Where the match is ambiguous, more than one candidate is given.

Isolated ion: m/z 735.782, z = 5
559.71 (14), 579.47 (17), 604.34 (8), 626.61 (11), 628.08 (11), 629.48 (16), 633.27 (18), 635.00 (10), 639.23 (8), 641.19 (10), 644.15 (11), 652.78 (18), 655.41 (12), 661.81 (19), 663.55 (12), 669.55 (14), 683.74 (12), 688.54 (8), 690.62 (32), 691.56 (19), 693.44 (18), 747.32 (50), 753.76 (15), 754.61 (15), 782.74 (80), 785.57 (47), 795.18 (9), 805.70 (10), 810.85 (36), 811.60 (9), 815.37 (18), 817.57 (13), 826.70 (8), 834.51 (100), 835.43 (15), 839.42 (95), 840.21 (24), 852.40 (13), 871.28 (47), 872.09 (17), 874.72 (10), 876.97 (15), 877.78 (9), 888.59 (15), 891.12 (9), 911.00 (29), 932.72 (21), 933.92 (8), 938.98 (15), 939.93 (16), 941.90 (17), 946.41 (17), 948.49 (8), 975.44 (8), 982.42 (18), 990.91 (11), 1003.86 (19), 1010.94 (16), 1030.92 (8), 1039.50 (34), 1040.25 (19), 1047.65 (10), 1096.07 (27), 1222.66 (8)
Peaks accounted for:
629.48,y5
690.62,y11++
782.74,y13++
888.59,y15++
938.98,y16++
1003.86,y17++
785.57,y20+++
834.51,y21+++
946.41,b8
661.81,b11++
1039.50,y18++ or y26+++
Candidate peptides: {"KDTLTEEETQFYIAETVLAIDSIH[+57.0215]QLGFIHR": "35%", "KDTLTEEETQFYIAETVLAID[+57.0215]SIHQLGFIHR": "20%", "KDTLTEEETQFYIAETVLAIDSIHQLGFIH[+57.0215]R": "10%"}
Localization is not certain.

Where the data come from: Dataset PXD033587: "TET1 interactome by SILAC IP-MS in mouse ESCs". The sample was taken from Mus musculus. The study asks whether TET1 has catalytic activity-independent functions at bivalent genes in mouse embryonic stem cells by mapping its protein interactome. FLAG-tagged TET1 immunoprecipitates were compared with empty-vector immunoprecipitates by SILAC, in two label-swapped biological replicates. Digested with trypsin. MS/MS on LTQ Orbitrap Velos, fragmentation by CID. Expect fragment mass errors of up to 0.5 m/z.